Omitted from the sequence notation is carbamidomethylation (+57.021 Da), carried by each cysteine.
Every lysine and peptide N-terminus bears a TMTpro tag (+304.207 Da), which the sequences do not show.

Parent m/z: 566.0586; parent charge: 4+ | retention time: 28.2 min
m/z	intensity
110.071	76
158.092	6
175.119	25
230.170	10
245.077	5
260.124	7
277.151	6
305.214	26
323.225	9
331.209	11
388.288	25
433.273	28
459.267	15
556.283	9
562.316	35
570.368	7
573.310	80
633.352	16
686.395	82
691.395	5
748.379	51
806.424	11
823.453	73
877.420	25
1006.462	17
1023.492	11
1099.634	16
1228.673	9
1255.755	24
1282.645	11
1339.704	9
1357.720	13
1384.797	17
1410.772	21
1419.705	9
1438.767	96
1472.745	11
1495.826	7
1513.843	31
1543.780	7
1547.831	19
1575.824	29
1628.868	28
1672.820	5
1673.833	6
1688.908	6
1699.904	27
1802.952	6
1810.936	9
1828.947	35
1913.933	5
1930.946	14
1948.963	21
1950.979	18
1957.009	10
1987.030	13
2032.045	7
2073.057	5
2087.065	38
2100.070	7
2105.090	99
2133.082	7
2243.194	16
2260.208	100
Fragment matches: y1+ at 175.119, y3+ at 331.209, y4+ at 459.267, y5+ at 573.310, y6+ at 686.395, y7+ at 823.453, y8+ at 1255.755, y9+ at 1384.797, y10+ at 1513.843, y11+ at 1628.868, y12+ at 1699.904, y13+ at 1828.947, b1+ at 433.273, b2+ at 562.316, b3+ at 633.352, b4+ at 748.379, b5+ at 877.420, b6+ at 1006.462, b7+ at 1438.767, b8+ at 1575.824, b9+ at 1688.908, b10+ at 1802.952, y1-NH3+ at 158.092, y5-NH3+ at 556.283, y7-NH3+ at 806.424, y10-H2O+ at 1495.826, y13-H2O+ at 1810.936, a7+ at 1410.772, a8+ at 1547.831, internal DE at 245.077, internal KH at 570.368, internal EEK at 691.395, Imm-H at 110.071, cleaved tag at 305.214
Possible sequences: {"QEADEEKHLNQGVR": "confident"}
Modifications: only the fixed ones; Formula: C83[13C]14H159N25[15N]4O32; Calculated mass: 2260.2057 Da; Cleavages seen: 12 of 13; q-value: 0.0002; Organism: Rattus norvegicus; Precursor neutral mass: 2260.205 Da

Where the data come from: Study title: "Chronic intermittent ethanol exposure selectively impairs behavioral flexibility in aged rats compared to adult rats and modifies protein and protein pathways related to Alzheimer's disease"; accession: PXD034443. The material is from Rattus norvegicus. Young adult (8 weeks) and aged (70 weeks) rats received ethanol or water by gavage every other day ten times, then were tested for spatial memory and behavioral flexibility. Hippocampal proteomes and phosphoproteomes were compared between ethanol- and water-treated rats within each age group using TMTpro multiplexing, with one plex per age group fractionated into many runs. Sample conditions: material: hippocampus; time: young adult (8 weeks old at start); tmt mix: ethanol gavage and water gavage rats; fraction: 13. Proteolysis: trypsin. The data come from Q Exactive HF.